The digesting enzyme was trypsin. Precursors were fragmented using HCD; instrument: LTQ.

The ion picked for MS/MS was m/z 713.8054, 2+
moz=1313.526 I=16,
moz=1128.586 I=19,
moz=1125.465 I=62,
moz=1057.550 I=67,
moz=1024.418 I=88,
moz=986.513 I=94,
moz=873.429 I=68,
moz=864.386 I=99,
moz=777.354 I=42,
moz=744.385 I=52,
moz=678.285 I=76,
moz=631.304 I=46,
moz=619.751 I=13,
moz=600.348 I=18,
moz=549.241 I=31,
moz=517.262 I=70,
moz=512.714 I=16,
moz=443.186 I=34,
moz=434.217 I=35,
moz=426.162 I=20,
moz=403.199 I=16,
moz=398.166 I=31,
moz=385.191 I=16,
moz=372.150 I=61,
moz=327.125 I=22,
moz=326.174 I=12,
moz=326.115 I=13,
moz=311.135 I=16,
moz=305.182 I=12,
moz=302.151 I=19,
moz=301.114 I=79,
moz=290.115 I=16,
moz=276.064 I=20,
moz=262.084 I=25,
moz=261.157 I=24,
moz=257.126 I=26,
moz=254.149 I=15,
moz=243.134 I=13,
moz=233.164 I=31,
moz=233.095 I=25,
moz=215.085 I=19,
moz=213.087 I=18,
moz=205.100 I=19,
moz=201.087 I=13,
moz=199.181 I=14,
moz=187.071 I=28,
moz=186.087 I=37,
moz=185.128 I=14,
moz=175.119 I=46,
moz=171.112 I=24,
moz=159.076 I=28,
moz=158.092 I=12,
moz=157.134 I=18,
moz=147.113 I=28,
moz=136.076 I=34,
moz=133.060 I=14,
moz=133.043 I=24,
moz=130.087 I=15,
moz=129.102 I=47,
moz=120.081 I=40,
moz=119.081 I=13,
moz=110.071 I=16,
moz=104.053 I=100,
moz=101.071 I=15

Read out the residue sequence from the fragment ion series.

Charge 2+ and m/z 713.8054 put the neutral mass of the precursor at 1425.596 Da.

Reading from the C-terminal end, the y series starts at water plus a proton (19.018):
y1 175.119: +156.101 = R
y3 434.217: +259.098 = a gap that fits C(+57.02) + V, or M + Q (order open)
y4 549.241: +115.024 = D
y5 678.285: +129.044 = E
y6 777.354: +99.069 = V
y7 864.386: +87.032 = S
y8 1024.418: +160.032 = C(+57.02)
y9 1125.465: +101.047 = T
y11 1313.526: +188.061 = a gap that fits G + M, or S + T (order open)
Difference between MH+ and the last y ion: 113.08 = L/I

b-ion series, N-terminus onward, starting at 1.007 (a proton):
b2 171.112: +170.105 = a gap that fits A + V, or G + L/I (order open)
b3 302.151: +131.039 = M
b4 403.199: +101.048 = T

b 171.112 plus y 1313.526 differs from the neutral mass plus two protons by 57.03 = G

Putting the steps together: LGMTC(cam)SVED<259.098>R. This is not a full sequence. Any L could be I.

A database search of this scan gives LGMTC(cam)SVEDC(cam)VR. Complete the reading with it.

Gap 259.098 -> C(cam)V (259.099)
Whole peptide: calculated 1425.605 Da, measured 1425.596.

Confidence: fairly confident, 90%
Peak labels: {"104.05": "imm M", "133.04": "imm C(cam)", "158.09": "y1-NH3", "171.11": "b2", "175.12": "y1", "290.12": "int. GMT", "302.15": "b3", "385.19": "b4-H2O", "403.20": "b4", "434.22": "y3", "512.71": "y8++", "549.24": "y4", "619.75": "y10-H2O++", "678.29": "y5", "777.35": "y6", "864.39": "y7", "1024.42": "y8", "1125.47": "y9", "1313.53": "y11"}